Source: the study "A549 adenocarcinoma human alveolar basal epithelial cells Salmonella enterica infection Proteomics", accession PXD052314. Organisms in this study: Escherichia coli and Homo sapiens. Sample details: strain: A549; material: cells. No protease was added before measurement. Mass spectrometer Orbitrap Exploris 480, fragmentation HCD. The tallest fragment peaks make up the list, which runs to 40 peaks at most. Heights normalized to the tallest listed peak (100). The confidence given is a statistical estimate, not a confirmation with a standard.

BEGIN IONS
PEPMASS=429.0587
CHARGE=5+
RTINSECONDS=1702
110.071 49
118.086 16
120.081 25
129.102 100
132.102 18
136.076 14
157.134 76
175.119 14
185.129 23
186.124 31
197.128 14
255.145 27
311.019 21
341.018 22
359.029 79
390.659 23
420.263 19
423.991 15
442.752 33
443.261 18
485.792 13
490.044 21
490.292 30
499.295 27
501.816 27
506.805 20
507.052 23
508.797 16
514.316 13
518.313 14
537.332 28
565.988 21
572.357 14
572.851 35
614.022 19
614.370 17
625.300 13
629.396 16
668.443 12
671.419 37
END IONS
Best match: ALKRAQSELAAHQKKILHV [90%]
Monoisotopic mass: 2140.2593 Da
Error: -1.0 ppm
Share of listed intensity explained: 37%
Bond coverage: 7 of 18
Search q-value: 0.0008
Protein's organism: Homo sapiens
Neutral mass: 2140.257 Da
Assigned peaks: y1 (118.086), y2 (255.145), y8 2+ (501.816), y9 2+ (537.332), y10 2+ (572.851), y11 2+ (629.396), b2 (185.129), b8 2+ (442.752), b9 2+ (499.295), b9-H2O 2+ (490.292), a2 (157.134), imm. H (110.071)